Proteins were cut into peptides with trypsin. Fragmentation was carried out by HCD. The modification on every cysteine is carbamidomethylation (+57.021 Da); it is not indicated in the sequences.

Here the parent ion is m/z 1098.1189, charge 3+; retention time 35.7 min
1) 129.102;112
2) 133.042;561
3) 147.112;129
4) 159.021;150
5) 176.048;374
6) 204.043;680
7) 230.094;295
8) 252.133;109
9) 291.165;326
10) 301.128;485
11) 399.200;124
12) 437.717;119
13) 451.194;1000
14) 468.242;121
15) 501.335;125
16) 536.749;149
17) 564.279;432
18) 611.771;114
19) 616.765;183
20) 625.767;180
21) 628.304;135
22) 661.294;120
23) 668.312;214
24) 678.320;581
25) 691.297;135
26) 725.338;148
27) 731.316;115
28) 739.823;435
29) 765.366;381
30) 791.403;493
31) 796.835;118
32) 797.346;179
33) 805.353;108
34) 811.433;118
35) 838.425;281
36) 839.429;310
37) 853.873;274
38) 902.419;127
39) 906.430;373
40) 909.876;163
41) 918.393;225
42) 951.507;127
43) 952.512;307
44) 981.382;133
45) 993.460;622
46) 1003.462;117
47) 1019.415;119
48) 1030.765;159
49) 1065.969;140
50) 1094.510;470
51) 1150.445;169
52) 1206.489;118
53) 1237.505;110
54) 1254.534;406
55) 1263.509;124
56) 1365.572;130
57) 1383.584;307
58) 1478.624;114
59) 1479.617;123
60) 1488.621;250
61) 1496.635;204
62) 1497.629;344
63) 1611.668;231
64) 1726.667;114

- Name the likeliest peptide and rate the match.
  [Carbamyl]-CPPGFTQHHTSCIDNNECTSDINLCGSK
How sure: near certain

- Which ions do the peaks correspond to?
  147.112 y1 +K; 291.165 y3 +GS; 451.194 y4 +C; 564.279 y5 +L; 678.320 y6 +N; 791.403 y7 +I; 906.430 y8 +D; 993.460 y9 +S; 1094.510 y10 +T; 1254.534 y11 +C; 1383.584 y12 +E; 1497.629 y13 +N; 1611.668 y14 +N; 1496.635 y26++; 204.043 b1 +[Carbamyl]-C; 1150.445 b19++; 129.102 y1-H2O; 661.294 y6-NH3; 1237.505 y11-NH3; 1365.572 y12-H2O; 1479.617 y13-H2O; 176.048 a1; 252.133 internal PPG; 399.200 internal PPGF; 628.304 internal PPGFTQ; 668.312 internal PGFTQH; 133.042 immonium C(cam)

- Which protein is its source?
  Fibrillin-1 (FBN1, P35555), residues 2511 to 2538.

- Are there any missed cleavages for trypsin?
  Zero.